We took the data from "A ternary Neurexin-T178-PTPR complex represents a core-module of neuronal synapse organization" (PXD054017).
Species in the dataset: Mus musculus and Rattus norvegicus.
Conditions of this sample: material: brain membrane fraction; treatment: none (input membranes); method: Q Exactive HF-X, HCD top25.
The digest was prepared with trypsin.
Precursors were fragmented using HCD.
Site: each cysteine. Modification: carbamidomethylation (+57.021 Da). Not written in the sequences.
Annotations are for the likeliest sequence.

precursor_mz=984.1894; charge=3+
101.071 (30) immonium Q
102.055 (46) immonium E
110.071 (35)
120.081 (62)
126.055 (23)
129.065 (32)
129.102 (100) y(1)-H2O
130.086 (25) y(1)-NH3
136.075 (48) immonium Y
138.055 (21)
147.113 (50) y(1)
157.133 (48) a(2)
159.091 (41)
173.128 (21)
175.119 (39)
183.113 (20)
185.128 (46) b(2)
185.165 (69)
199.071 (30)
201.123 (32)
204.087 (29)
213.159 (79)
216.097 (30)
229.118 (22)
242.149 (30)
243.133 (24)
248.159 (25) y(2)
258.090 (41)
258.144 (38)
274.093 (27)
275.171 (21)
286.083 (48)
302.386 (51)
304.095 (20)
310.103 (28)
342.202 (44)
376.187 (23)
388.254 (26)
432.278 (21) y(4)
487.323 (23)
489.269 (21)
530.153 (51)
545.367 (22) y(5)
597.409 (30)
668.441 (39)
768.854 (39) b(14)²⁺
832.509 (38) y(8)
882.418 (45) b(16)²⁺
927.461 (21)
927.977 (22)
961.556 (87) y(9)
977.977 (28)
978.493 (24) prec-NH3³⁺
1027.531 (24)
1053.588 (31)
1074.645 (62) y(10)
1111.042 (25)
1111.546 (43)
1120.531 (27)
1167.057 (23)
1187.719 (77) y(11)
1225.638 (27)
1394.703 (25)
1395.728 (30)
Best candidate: ALESCLKGPDTYNSQVLIESTVIALTK 90%
Elemental formula: C129H216N32O44S
Calculated mass: 2949.5369 Da
Precursor mass error: +3.2 ppm
Explained intensity: 36%
Bond coverage: 10 of 26
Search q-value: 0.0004
From protein: Neurofibromin (Nf1, Q04690)
Location: 2276-2302
Taxon: Mus musculus
Stretches of unproven order: A1-L2, E3-S14, Q15-V16, S20-V22, A24-L25